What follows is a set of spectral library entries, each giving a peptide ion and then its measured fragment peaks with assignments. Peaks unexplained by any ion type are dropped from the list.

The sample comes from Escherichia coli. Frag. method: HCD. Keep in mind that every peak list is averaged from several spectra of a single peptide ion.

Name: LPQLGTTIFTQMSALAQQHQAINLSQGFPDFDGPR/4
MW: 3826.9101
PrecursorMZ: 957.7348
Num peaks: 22
273.119 6 internal-SQG
329.193 40 y3
339.203 11 b3
402.188 15 y7 2+
452.288 6 b4
591.288 17 y5
706.313 7 y6
711.404 7 b7
803.368 100 y7
806.482 6 b8-H2O
824.490 13 b8
950.437 15 y8
971.556 10 b9
1007.457 54 y9
1118.485 9 y10-NH3
1133.585 12 b21 2+
1135.516 15 y10
1190.129 8 b22 2+
1200.661 11 b11
1222.553 23 y11
1247.157 9 b23 2+
1449.676 6 y13
Certainty: 0.99